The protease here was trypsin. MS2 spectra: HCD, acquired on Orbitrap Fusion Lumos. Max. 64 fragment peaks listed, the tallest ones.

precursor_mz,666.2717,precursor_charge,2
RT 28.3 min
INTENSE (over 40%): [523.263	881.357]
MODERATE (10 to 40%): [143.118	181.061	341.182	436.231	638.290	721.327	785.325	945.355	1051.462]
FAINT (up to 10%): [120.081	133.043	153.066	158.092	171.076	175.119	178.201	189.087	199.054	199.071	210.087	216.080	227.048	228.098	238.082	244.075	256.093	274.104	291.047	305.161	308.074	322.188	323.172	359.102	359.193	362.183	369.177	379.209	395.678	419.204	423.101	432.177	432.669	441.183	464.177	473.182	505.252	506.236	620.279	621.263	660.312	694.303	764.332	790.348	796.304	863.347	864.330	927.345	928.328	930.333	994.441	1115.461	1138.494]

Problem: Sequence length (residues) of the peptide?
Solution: The peptide has 12 residues.

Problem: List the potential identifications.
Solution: ESGIC[Carbamidomethyl]M[Oxidation]DSGGFR
ID confidence: almost certain, 99%
Not ruled out: none found

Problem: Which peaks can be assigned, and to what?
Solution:
- y8-CH4SO, 881.36
- y5, 523.26
- y6, 638.29
- y7-CH4SO, 721.33
- y8, 945.36
- y7, 785.33
- y4, 436.23
- y10-CH4SO, 1051.46
- immonium C(cam), 133.04
- b3, 274.10
- y1, 175.12
- b3-H2O, 256.09
- b2-H2O, 199.07
- y9-CH4SO, 994.44
- y8^2, 473.18
- y8-H2O^2, 464.18
- y3, 379.21
- a2, 189.09
- b4-H2O, 369.18
- y6-H2O, 620.28
- int(C[Carbamidomethyl]M[Oxidation]D), 423.10
- y6-NH3, 621.26
- y4-NH3, 419.20
- y8-CH4SO^2, 441.18
- y2-NH3, 305.16
- int(C[Carbamidomethyl]M[Oxidation]), 308.07
- y5-NH3, 506.24
- y1-NH3, 158.09
- y2, 322.19
- y3-NH3, 362.18
- y8-H2O, 927.35
- y5-H2O, 505.25
- immonium F, 120.08
- y11-CH4SO, 1138.49
- y10, 1115.46
- y8-NH3, 928.33

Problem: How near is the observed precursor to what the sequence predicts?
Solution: Error in ppm: +0.5 (calculated m/z 666.2714).

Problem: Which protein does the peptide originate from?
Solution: Secernin-2 (Scrn2, Q8VCA8), residues 273 to 284.

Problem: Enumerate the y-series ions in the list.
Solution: y1, y2, y3, y4, y5, y6, y7, y8 and y10.